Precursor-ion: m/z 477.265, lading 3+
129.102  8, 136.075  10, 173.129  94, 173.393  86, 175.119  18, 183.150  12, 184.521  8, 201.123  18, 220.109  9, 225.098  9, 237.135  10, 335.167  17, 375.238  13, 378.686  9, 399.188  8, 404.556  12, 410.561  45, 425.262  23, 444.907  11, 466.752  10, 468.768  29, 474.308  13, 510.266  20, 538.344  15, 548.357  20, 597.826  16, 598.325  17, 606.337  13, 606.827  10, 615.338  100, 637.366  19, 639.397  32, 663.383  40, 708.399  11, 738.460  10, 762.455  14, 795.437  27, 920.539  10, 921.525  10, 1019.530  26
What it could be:
#1 TVPLSHSAYVSIR 99%
Theoretical neutral mass: 1428.7725 Da
Matched intensity: 52%
Backbone bonds with an ion: 9 of 12
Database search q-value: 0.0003
Protein's organism: Ferrimicrobium acidiphilum
Termini: one end was not made by the enzyme
Residues the ladder does not order: T1-V2, P3-L4, S11-I12
Ion assignments: 175.12 y1+ +R | 375.24 y3+ +SI | 474.31 y4+ +V | 637.37 y5+ +Y | 708.40 y6+ +A | 795.44 y7+ +S | 466.75 y8++ +H | 1019.53 y9+ +S | 510.27 y9++ | 615.34 y11++ +PL | 410.56 y11+++ | 201.12 b2+ +TV | 606.34 y11-H2O++ | 606.83 y11-NH3++ | 173.13 a2+ | 225.10 internal SH | 136.08 imm Y

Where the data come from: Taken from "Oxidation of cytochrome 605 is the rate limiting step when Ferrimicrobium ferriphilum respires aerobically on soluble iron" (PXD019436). The sample was taken from Ferrimicrobium acidiphilum DSM 19497. Sample details: run type: fraction series; strain: DSM 19497; material: cells; fraction: basic reverse phase fraction 10. Proteolysis: trypsin. The instrument was Orbitrap Fusion, and the fragmentation method was HCD.